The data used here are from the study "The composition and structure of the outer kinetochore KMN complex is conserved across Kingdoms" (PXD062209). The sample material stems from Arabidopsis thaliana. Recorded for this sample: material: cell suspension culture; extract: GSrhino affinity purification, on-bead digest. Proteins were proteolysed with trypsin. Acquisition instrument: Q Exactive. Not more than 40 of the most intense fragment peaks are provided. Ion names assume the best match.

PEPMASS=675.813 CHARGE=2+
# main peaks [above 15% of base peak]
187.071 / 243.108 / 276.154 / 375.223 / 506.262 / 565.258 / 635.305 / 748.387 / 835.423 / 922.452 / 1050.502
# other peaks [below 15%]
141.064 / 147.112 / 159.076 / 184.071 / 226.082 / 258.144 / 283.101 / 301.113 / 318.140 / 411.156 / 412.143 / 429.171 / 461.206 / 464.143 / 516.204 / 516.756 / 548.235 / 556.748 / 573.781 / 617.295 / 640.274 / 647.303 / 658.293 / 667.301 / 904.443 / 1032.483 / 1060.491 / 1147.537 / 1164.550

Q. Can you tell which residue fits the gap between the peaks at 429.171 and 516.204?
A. The residue matching the gap of 87.033 is serine (S), residue mass 87.032.

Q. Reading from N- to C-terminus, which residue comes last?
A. K, lysine.

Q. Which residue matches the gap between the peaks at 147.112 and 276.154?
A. Observed 129.042, residue mass 129.043, matched to glutamate (E).

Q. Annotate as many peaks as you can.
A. y1 = 147.112, a2 = 159.076, b2 = 187.071, internal NQ = 243.108, y2-H2O = 258.144, y2 = 276.154, b3-H2O = 283.101, b3 = 301.113, y3 = 375.223, b4-H2O = 411.156, b4-NH3 = 412.143, b4 = 429.171, internal SLEM = 461.206, y4 = 506.262, b5 = 516.204, y9-H2O 2+ = 516.756, y10-H2O 2+ = 573.781, y5-H2O = 617.295, y5 = 635.305, y11 2+ = 647.303, precursor-NH3 2+ = 667.301, y6 = 748.387, y7 = 835.423, y8-H2O = 904.443, y8 = 922.452, y9 = 1050.502, y10-NH3 = 1147.537, y10 = 1164.550

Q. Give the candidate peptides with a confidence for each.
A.
- GENQSSLEMVEK: very strong, 99%

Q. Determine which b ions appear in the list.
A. b2, b3, b4 and b5.